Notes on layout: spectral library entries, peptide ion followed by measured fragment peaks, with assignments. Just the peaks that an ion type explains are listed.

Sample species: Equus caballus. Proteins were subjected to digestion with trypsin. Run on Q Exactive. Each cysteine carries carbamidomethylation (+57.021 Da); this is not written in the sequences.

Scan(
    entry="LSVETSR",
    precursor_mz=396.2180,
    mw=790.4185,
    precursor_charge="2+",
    mz=[102.056, 112.088, 158.093, 159.113, 173.129, 175.119, 183.113, 187.108, 189.088, 201.124, 229.119, 245.125, 262.152, 282.181, 316.152, 346.173, 363.199, 474.232, 475.217, 492.243, 573.300, 591.311, 660.334, 678.343],
    h=[49, 44, 111, 245, 437, 290, 130, 87, 44, 387, 121, 135, 62, 29, 39, 114, 431, 105, 36, 621, 36, 670, 128, 999],
    assignment=["Imm-E", "Imm-R-NH3", "y1-NH3", "int SV-CO", "a2", "y1", "b2-H2O", "int SV", "int TS", "b2", "int VE", "y2-NH3", "y2", "b3-H2O", "int SVE", "y3-NH3", "y3", "y4-H2O", "y4-NH3", "y4", "y5-H2O", "y5", "y6-H2O", "y6"]
)
Match confidence: 0.99